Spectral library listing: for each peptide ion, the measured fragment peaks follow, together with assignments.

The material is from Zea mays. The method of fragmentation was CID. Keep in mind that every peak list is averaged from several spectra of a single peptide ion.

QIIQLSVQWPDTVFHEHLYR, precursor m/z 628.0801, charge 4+
* [287.14:11]
* [314.13:12] (PDT internal)
* [328.65:7]
* [342.70:7]
* [343.20:7]
* [359.17:7]
* [359.73:8]
* [395.19:11]
* [428.71:9]
* [438.77:8]
* [466.26:15] (b4-17)
* [469.22:7]
* [472.24:9]
* [472.55:10]
* [497.20:10]
* [501.21:7]
* [501.24:10] (y7^2+)
* [507.55:13]
* [523.32:16]
* [532.27:7]
* [536.19:7]
* [536.27:7]
* [539.25:7]
* [550.77:6] (y8^2+)
* [556.31:9]
* [560.64:10]
* [560.79:9]
* [568.80:7]
* [570.93:10]
* [571.27:17] (y4-17)
* [572.31:10]
* [576.28:14]
* [577.30:8]
* [578.60:15]
* [579.64:7]
* [588.30:10] (y4)
* [596.37:19] (b5)
* [601.30:13] (y9^2+)
* [643.36:6]
* [644.27:19]
* [647.39:6]
* [648.35:8]
* [649.81:12] (y10-18^2+)
* [651.38:6]
* [656.28:8]
* [658.82:22] (y10^2+)
* [659.30:8]
* [663.33:14]
* [665.39:10] (b6-18)
* [666.38:21] (b6-17)
* [678.27:7]
* [684.40:8]
* [689.36:6]
* [698.84:7] (y11-17^2+)
* [703.80:8]
* [707.34:83] (y11^2+)
* [707.84:100] (y11^2+ M+1)
* [713.02:8]
* [719.36:8]
* [724.41:9]
* [726.87:18]
* [727.38:8]
* [729.36:7]
* [734.85:11]
* [752.02:6]
* [754.43:9]
* [754.48:7] (a7)
* [757.36:13]
* [762.40:10]
* [782.47:9] (b7)
* [782.88:8]
* [799.48:9]
* [800.39:23] (y12^2+)
* [800.88:12] (y12^2+ M+1)
* [801.36:16]
* [803.38:7]
* [805.93:7]
* [831.44:11]
* [839.88:8]
* [840.37:7]
* [841.42:9]
* [848.41:7]
* [854.41:32] (y6)
* [855.42:16] (y13-18^2+)
* [855.89:13] (y13-17^2+)
* [858.40:7]
* [863.40:7]
* [865.40:10]
* [882.42:8]
* [892.51:8] (b8-18)
* [910.51:10] (b8)
* [916.37:12]
* [922.20:8]
* [939.94:7]
* [941.45:7]
* [979.49:6]
* [1001.49:28] (y7)
* [1003.49:9]
* [1013.52:7]
* [1029.44:7]
Estimated confidence: 99%

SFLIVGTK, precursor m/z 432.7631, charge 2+
* [199.18:4]
* [207.11:23] (a2)
* [230.15:4] (y2-18)
* [235.10:9] (b2)
* [248.15:5] (y2)
* [258.14:2] (VGT internal)
* [269.15:5]
* [274.18:4]
* [287.16:3] (y3-18)
* [297.20:5]
* [305.17:21] (y3)
* [343.22:3]
* [348.19:9] (b3)
* [374.23:2] (FLI internal)
* [383.26:4] (LIVG internal)
* [386.23:4] (y4-18)
* [387.25:3]
* [404.24:47] (y4)
* [414.23:1]
* [484.30:3]
* [499.31:5] (y5-18)
* [502.29:3]
* [505.27:7]
* [515.32:2]
* [517.32:51] (y5)
* [522.30:5]
* [524.28:2]
* [612.40:7] (y6-18)
* [619.35:2]
* [630.35:11]
* [630.41:100] (y6)
* [632.35:2]
* [635.38:2]
* [636.36:7]
* [638.37:2]
* [649.36:3]
* [651.34:4]
* [652.34:3]
* [665.39:1]
* [677.41:2]
* [680.34:3]
* [743.43:5]
* [759.46:3] (y7-18)
* [777.47:5] (y7)
* [778.48:5]
* [781.44:5]
* [856.50:4]
* [953.57:6]
* [955.57:4]
Estimated confidence: 99%

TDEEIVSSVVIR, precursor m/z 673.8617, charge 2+
* [185.16:6]
* [200.13:6]
* [203.11:4]
* [216.12:5]
* [231.09:9]
* [249.07:5]
* [250.12:6]
* [255.14:6]
* [259.08:8]
* [285.13:4]
* [296.19:5]
* [318.13:3] (a3)
* [326.17:4]
* [338.09:4]
* [346.12:15] (b3)
* [346.22:5]
* [368.15:6]
* [369.22:4]
* [372.16:4]
* [374.12:4] (DEE internal)
* [384.14:4]
* [418.17:4]
* [425.23:5]
* [440.22:5]
* [445.24:5]
* [447.17:7] (a4)
* [457.14:4] (b4-18)
* [459.29:3]
* [467.25:4]
* [468.20:3]
* [471.23:4]
* [475.16:39] (b4)
* [515.20:5]
* [539.25:3]
* [540.24:6]
* [547.79:8]
* [557.28:4]
* [560.26:14]
* [569.27:5]
* [571.41:6]
* [573.37:15] (y5)
* [574.22:9]
* [574.36:6] (y5 M+1)
* [578.78:7]
* [585.28:4]
* [588.24:21] (b5)
* [590.82:5]
* [593.80:5]
* [595.77:4]
* [599.26:4]
* [614.24:4]
* [617.29:4]
* [633.29:5]
* [634.31:4]
* [646.98:4]
* [651.33:5]
* [657.37:4]
* [660.39:62] (y6)
* [661.26:11]
* [666.83:5]
* [669.30:6] (b6-18)
* [675.84:5]
* [687.31:4] (b6)
* [688.32:6]
* [689.30:4]
* [690.33:5]
* [693.31:6]
* [726.34:5]
* [736.38:18]
* [737.71:5]
* [751.36:4]
* [759.41:4]
* [759.46:100] (y7)
* [761.46:12]
* [774.36:10]
* [775.36:13]
* [776.35:6]
* [860.42:8]
* [862.36:5]
* [872.55:44] (y8)
* [875.44:5]
* [875.55:3]
* [904.40:6]
* [907.40:7]
* [908.42:6]
* [911.44:3]
* [927.47:3]
* [963.48:5]
* [1001.58:14] (y9)
* [1002.58:15] (y9 M+1)
* [1004.46:9]
* [1017.47:7]
* [1059.51:4] (b10)
* [1094.57:5]
* [1103.56:5]
* [1117.51:4]
* [1124.50:4]
* [1130.63:6] (y10)
* [1132.62:5]
* [1232.53:4]
Estimated confidence: 99%

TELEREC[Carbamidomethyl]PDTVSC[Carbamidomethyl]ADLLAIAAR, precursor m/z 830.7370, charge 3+
* [430.27:23] (y4)
* [501.30:53] (y5)
* [506.78:37]
* [555.24:22]
* [557.31:23]
* [565.73:13] (b9^2+)
* [580.80:22] (y11^2+)
* [604.77:15]
* [607.25:19] (b10-18^2+)
* [614.39:65] (y6)
* [616.26:24] (b10^2+)
* [633.28:24]
* [651.79:14]
* [656.79:34] (b11-18^2+)
* [665.79:23] (b11^2+)
* [689.82:26]
* [690.32:29]
* [691.89:17]
* [700.30:13] (b12-18^2+)
* [709.31:23] (b12^2+)
* [717.82:9]
* [727.47:23] (y7)
* [731.85:11]
* [740.35:59] (b6-18)
* [758.35:12] (b6)
* [779.33:16]
* [786.89:24] (y15^2+)
* [824.72:18] (p-18^3+)
* [824.84:10] (b14^2+)
* [825.08:18]
* [825.34:14] (b14^2+ M+1)
* [825.75:22]
* [828.72:13]
* [832.41:100]
* [842.50:48] (y8)
* [882.36:34] (b15^2+)
* [913.53:42] (y9)
* [918.38:27] (b7)
* [938.90:23] (b16^2+)
* [995.44:14] (b17^2+)
* [1010.41:13]
* [1012.57:94]
* [1014.51:47]
* [1030.96:8] (b18^2+)
* [1031.46:13] (b18^2+ M+1)
* [1073.57:26] (y10)
* [1109.48:23]
* [1113.61:28]
* [1130.48:6] (b9)
* [1131.05:14]
* [1160.60:40] (y11)
* [1208.54:12]
* [1231.51:14] (b10)
* [1330.58:10] (b11)
Estimated confidence: 99%